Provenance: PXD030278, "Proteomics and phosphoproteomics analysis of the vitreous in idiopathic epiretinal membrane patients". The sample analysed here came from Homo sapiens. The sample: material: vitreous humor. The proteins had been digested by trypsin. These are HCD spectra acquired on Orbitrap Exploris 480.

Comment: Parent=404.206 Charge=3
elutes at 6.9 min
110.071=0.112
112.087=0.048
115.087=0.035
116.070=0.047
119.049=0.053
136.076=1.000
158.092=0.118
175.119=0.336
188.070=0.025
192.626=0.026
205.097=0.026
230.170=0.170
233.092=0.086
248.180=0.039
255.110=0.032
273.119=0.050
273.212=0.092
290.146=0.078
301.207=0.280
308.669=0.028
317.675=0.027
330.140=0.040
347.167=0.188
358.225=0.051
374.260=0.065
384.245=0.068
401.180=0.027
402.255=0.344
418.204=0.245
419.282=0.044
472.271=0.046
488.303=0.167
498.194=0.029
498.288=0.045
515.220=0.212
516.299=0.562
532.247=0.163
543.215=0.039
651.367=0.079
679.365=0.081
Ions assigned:
- 175.119: y(1) +R
- 290.146: y(2) +D
- 347.167: y(3) +G
- 418.204: y(4) +A
- 532.247: y(5) +N
- 301.207: b(1) +[+229.1629]-A
- 402.255: b(2) +T
- 516.299: b(3) +N
- 679.365: b(4) +Y
- 158.092: y(1)-17
- 273.119: y(2)-17
- 330.140: y(3)-17
- 401.180: y(4)-17
- 515.220: y(5)-17
- 384.245: b(2)-18
- 498.288: b(3)-18
- 273.212: a(1)
- 374.260: a(2)
- 488.303: a(3)
- 651.367: a(4)
- 112.087: R-17 immonium
- 136.076: Y immonium
- 230.170: intact tag
Assignment: [+229.1629]-ATNYNAGDR
Confidence: 99%
Mods: a TMT 6/10/11-plex tag on the N-terminus | Molecular formula: C47[13C]4H80N15[15N]O18 | Calculated monoisotopic mass: 1209.5941 Da | Cleavages seen: 8 of 8 | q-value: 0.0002 | From protein: Lysozyme C (LYZ, P61626) | Measured neutral mass: 1209.596 Da | Order not fixed by the main ion series: none